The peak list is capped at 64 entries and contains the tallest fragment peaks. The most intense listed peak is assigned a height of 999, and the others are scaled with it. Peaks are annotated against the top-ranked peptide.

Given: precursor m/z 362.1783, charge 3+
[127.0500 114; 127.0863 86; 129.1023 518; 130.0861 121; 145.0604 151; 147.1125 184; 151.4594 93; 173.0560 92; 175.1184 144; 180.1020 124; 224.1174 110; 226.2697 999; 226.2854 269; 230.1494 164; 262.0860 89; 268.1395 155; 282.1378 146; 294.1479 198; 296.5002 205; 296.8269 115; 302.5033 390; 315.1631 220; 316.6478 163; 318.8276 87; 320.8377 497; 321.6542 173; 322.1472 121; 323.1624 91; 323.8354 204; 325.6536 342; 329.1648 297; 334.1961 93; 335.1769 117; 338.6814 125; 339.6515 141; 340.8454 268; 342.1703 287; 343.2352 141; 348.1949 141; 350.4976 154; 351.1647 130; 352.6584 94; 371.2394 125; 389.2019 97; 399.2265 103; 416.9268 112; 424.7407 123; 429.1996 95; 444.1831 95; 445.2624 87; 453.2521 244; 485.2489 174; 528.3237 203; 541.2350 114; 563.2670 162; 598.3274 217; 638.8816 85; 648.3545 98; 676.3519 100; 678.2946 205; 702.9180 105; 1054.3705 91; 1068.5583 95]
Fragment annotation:
* 147.1125 = y1 +K
* 294.1479 = y2 +M[Oxidation]
* 399.2265 = y6^2+
* 485.2489 = y8^2+ +GD
* 323.8354 = y8^3+
* 173.0560 = b2 +DG
* 444.1831 = b4 +DR
* 541.2350 = b5 +P
* 678.2946 = b6 +H
* 339.6515 = b6^2+
* 129.1023 = y1-H2O
* 130.0861 = y1-NH3
* 230.1494 = y2-CH4SO
* 343.2352 = y3-CH4SO
* 453.2521 = y8-CH4SO^2+
* 145.0604 = a2
* 340.8454 = parent-CH4SO^3+
Suggested sequence: DGDRPHLM[Oxidation]K, probability 0.90
PTMs: oxidation on M8; Monoisotopic mass: 1083.5131 Da; Mass error: -0.1 ppm; Explained intensity: 28%; Cleavages seen: 8 of 8; Species: Chlamydomonas reinhardtii; Neutral mass: 1083.513 Da

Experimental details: Species listed for the study: Synechocystis sp. PCC 6803 and Chlamydomonas reinhardtii. Sample details: extract: co-immunoprecipitation eluate, in-gel trypsin digest. Proteins were digested with trypsin. Fragmented by HCD.